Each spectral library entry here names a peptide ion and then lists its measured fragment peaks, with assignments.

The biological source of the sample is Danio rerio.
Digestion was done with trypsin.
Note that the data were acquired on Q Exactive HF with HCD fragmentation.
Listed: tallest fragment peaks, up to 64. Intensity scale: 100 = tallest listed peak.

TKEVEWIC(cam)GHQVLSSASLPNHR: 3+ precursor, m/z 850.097
(116.5257 12), (120.0813 12), (129.1029 100), (136.0757 50), (175.1188 28) <y1>
(230.1496 44) <b2>, (267.8419 14), (274.4554 12), (301.4296 20), (350.1359 48)
(359.1924 16) <b3>, (371.1531 21), (421.1692 20), (458.2631 31) <b4>, (485.2035 16)
(513.2051 16), (523.2766 55) <y4>, (527.2630 20), (556.2411 21), (564.1799 13)
(587.3044 16) <b5>, (590.2288 22), (617.9567 22), (629.3052 14), (629.8096 19)
(684.8195 48) <b11^2>, (697.2925 14), (700.3180 15), (719.8383 16), (720.8517 14)
(723.3873 43) <y6>, (734.3531 29) <b12^2>, (785.9105 17), (790.9009 21) <b13^2>, (794.4211 36) <y7>
(818.3889 23), (831.4196 14), (831.9127 19) <y15^2>, (832.4038 42), (881.4702 21) <y8>
(882.4528 18), (888.4613 20) <y16^2>, (917.4256 20), (926.4308 85), (968.4946 90) <y9>
(969.5098 28), (981.4912 31) <y17^2>, (1032.4492 15), (1046.0042 37) <y18^2>, (1081.5634 45) <y10>
(1095.5417 36) <y19^2>, (1103.5371 16) <b9>, (1160.0553 45) <y20^2>, (1180.6320 26) <y11>, (1193.5974 20)
(1257.6027 22), (2245.2031 16)
Chance of being right: 99%

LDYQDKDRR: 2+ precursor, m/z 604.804
(110.0719 6), (112.0876 6) <imm. R-NH3>, (129.1028 22), (133.0613 21), (136.0760 15) <imm. Y>
(147.1133 9), (173.1287 4), (175.1194 41) <y1>, (178.0529 5), (181.0977 4)
(185.1651 17), (201.1242 7) <a2>, (212.1395 5), (212.8793 17), (213.1605 15)
(217.0826 5), (229.1190 7) <b2>, (234.1451 5), (244.0938 13) <int QD>, (246.1573 17)
(259.0932 8), (287.6747 14) <y4^2>, (292.1294 5) <int YQ>, (313.2091 7) <y2-H2O>, (314.1959 7) <y2-NH3>
(331.2204 40) <y2>, (342.2043 4), (343.2061 9), (373.1363 5), (374.1376 7)
(391.1440 4), (407.1586 4) <int DYQ>, (409.2128 5), (427.2193 9), (460.7345 4)
(472.2458 5), (481.7451 5) <y7-H2O^2>, (482.2398 16) <y7-NH3^2>, (490.7505 100) <y7^2>, (500.2735 35)
(548.2625 7) <y8^2>, (556.3349 5) <y4-H2O>, (561.2672 4), (572.3206 4), (574.3430 8) <y4>
(586.2964 5), (587.2800 10), (588.2693 4), (595.2957 5), (595.8055 21) <precursor-H2O^2>
(596.2949 42) <precursor-NH3^2>, (635.2698 6) <b5>, (650.2824 10), (695.3568 4), (740.3456 4)
(860.3793 5) <b7-H2O>, (878.3915 22) <b7>, (903.4282 8), (957.4675 4), (974.4595 7)
(996.4452 7), (1034.4860 8) <b8>, (1052.5011 10), (1061.4918 4)
Chance of being right: 99%

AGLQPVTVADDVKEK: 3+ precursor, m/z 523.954
(110.0723 33), (120.0814 100), (129.1028 50) <y1-H2O>, (130.0871 11) <y1-NH3>, (136.0763 49)
(143.1182 38), (147.1131 33) <y1>, (155.1177 17), (159.1131 33), (167.0929 15)
(169.1340 38), (171.1127 20), (173.1288 20), (175.1195 30), (183.1131 10)
(185.0924 10), (187.1078 15), (191.1177 19), (197.1287 26), (201.1234 15)
(215.1398 31), (219.1166 68), (229.1557 11), (242.1503 33) <b3>, (243.1348 12)
(247.1106 21), (249.1598 12), (253.0935 10), (259.1763 11), (262.0857 16)
(298.1776 10), (360.2248 13), (361.1532 10), (372.1832 9), (391.1585 11)
(436.2004 23), (473.3095 18), (492.2106 9), (492.2954 21), (496.2661 16)
(501.2544 10), (516.2941 69), (546.2440 10), (547.2309 10), (564.2579 48)
(565.2541 10), (600.8290 30) <y11^2>, (615.3617 15), (655.2751 19), (655.8499 19) <y12-H2O^2>
(663.3259 18), (733.3824 13), (753.3806 12), (801.4874 55), (802.3396 14)
(804.4136 39) <y7>, (805.4268 44), (812.4478 11), (830.4717 20), (861.4625 24)
(876.4430 26), (903.4738 15) <y8>, (910.5400 11), (1004.5273 36) <y9>
Chance of being right: 99%

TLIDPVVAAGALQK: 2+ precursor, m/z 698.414
(110.0719 7), (120.0813 31), (129.1024 15) <y1-H2O>, (130.0867 4) <y1-NH3>, (136.0759 7)
(147.1131 10) <y1>, (159.0921 6), (169.0975 10), (169.1337 9), (175.1194 8)
(183.1499 30), (187.1444 59) <a2>, (187.1628 5), (197.0919 5), (197.1291 7) <b2-H2O>
(201.1233 5), (207.1144 5), (211.1456 6), (214.1190 13), (215.1396 58) <b2>
(229.1191 7), (235.1081 5), (244.1315 4), (261.1574 6), (301.4388 6)
(312.1558 6) <int DPV>, (328.2248 5) <b3>, (342.2031 7) <int LID>, (360.7075 9), (388.6848 4)
(405.1216 4), (411.1943 7), (443.2486 6) <b4>, (455.2896 6), (466.7076 4)
(477.2962 14) <y10^2>, (490.2245 5), (515.2376 5), (516.3140 9) <y5>, (542.2549 5)
(543.2586 9), (552.3215 5), (566.3321 5), (570.2509 13), (587.3531 10) <y6>
(623.3516 8), (657.2821 7), (658.3917 16) <y7>, (679.4125 5), (703.3766 6)
(720.4053 100), (757.4561 15) <y8>, (804.3522 6), (821.3755 5), (827.4767 24)
(856.5216 5) <y9>, (930.5432 12), (932.4069 22), (953.5800 45) <y10>, (979.2991 4)
(1036.3169 9), (1068.6069 28) <y11>, (1181.6824 13) <y12>, (1183.3909 9)
Chance of being right: 99%

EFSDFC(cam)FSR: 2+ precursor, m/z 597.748
(110.0720 100), (120.0814 74) <imm. F>, (122.0407 6), (129.1028 72), (130.0502 8)
(130.0865 17), (133.0434 7) <imm. C(cam)>, (136.0760 45), (141.0658 6), (147.0764 6)
(147.1128 21), (159.0919 8), (166.0618 20), (175.1196 23) <y1>, (183.1136 12)
(186.0884 7), (197.1288 10), (200.1402 12), (201.1233 35), (203.0668 6)
(204.1347 14), (213.0870 14), (215.1404 13), (228.1347 13), (228.1707 11)
(229.1190 21), (230.1142 22), (231.1137 42), (249.1235 53) <a2>, (252.1085 6)
(259.1081 15) <b2-H2O>, (262.1521 11) <y2>, (277.1182 7) <b2>, (283.1041 11), (301.1249 7)
(301.4323 9), (346.1412 12) <b3-H2O>, (379.1676 6), (397.6646 30), (398.1595 9)
(406.2293 7), (409.2208 30) <y3>, (443.1582 13), (444.1541 17), (461.1647 8) <b4-H2O>
(485.2087 6), (493.2620 9), (510.8127 19), (543.2291 7), (553.2629 8)
(569.2513 51) <y4>, (589.2655 12), (630.3261 14), (665.3506 7), (716.3169 58) <y5>
(739.4353 37), (761.3763 8), (762.3722 9), (779.3900 12), (780.3915 18)
(831.3464 27) <y6>, (867.5379 13), (918.3784 61) <y7>, (951.4521 8)
Chance of being right: 99%

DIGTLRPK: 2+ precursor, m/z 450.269
(110.0719 15), (120.0816 13), (129.1028 37) <y1-H2O>, (130.0868 15) <y1-NH3>, (136.0760 11)
(147.1132 24) <y1>, (156.1021 4), (171.1134 8), (173.1289 24), (175.1196 11)
(178.1342 8), (183.1131 6), (185.0925 26), (195.0770 5), (197.1647 4)
(199.1082 8), (201.1240 100) <a2>, (213.0877 17), (214.0327 9), (217.1338 5)
(229.1181 10) <b2>, (230.0776 11), (244.1656 7) <y2>, (245.1283 5), (249.1602 6)
(260.1973 10), (275.1750 8), (276.1799 19), (286.1397 4) <b3>, (294.1754 14)
(296.1243 5), (304.1476 5), (314.1348 11), (320.1730 4) <b6-NH3^2>, (328.1507 6)
(335.6928 10), (337.1962 11), (349.8962 8), (361.2459 14), (371.7106 4)
(372.2078 10), (392.1713 6), (393.2244 7), (394.1702 6), (400.2662 4) <y3>
(400.4949 4), (428.2596 5) <int GTLR>, (433.2081 8), (490.2857 5), (513.3504 7) <y4>
(543.3283 7), (556.2377 5), (557.2380 9), (569.3298 7), (587.3420 67)
(614.4050 9), (645.3597 4), (646.3386 7), (653.4143 8) <y6-H2O>, (654.4066 7)
(670.3765 4), (671.4232 77) <y6>, (688.3900 23), (743.4045 5)
Chance of being right: 99%